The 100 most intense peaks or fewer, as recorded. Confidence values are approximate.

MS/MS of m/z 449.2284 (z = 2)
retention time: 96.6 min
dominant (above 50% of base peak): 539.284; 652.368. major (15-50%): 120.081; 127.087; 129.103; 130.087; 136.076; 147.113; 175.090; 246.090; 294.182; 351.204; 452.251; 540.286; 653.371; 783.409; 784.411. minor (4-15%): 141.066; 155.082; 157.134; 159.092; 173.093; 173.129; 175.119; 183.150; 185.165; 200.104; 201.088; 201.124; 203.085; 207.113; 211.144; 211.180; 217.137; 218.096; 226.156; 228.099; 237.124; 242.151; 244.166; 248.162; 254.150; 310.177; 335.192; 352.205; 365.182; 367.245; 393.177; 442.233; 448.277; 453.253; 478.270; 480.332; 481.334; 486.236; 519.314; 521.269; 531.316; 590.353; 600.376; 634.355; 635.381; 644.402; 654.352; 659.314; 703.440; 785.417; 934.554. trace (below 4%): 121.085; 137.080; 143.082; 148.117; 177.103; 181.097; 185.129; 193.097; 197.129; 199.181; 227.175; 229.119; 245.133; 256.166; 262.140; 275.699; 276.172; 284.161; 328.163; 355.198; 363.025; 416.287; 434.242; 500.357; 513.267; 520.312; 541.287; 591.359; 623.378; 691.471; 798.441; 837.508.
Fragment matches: {"120.081": "imm(F)", "121.085": "imm(F) isotope", "129.103": "y1-H2O", "130.087": "y1-NH3", "147.113": "y1", "148.117": "y1 isotope", "173.129": "internal LS-CO", "201.124": "internal LS", "217.137": "internal ML-CO", "218.096": "a2", "245.133": "internal ML", "246.090": "b2", "276.172": "y2-H2O", "294.182": "y2", "351.204": "y3", "352.205": "y3 isotope", "393.177": "internal STGF", "434.242": "y4-H2O", "452.251": "y4", "453.253": "y4 isotope", "521.269": "y5-H2O", "539.284": "y5", "540.286": "y5 isotope", "541.287": "y5 2nd isotope", "634.355": "y6-H2O", "652.368": "y6", "653.371": "y6 isotope", "783.409": "y7", "784.411": "y7 isotope", "785.417": "y7 2nd isotope"}
First choice: (carb)-AMLSTGFK 99%
Modifications: carbamylation on the N-terminus
Chemical formula: C39H64N10O12S
Monoisotopic mass: 896.4426 Da
Intensity explained: 56%
Bond coverage: 7 of 7
Neutral mass: 896.442 Da
Order not shown by the fragments: none

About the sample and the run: Sample: Homo sapiens. Conditions of this sample: run type: fraction series; strain: HEK293; material: cells; dose: 250 µg peptide; fraction: 05. Protease: trypsin. The fragmentation method was HCD.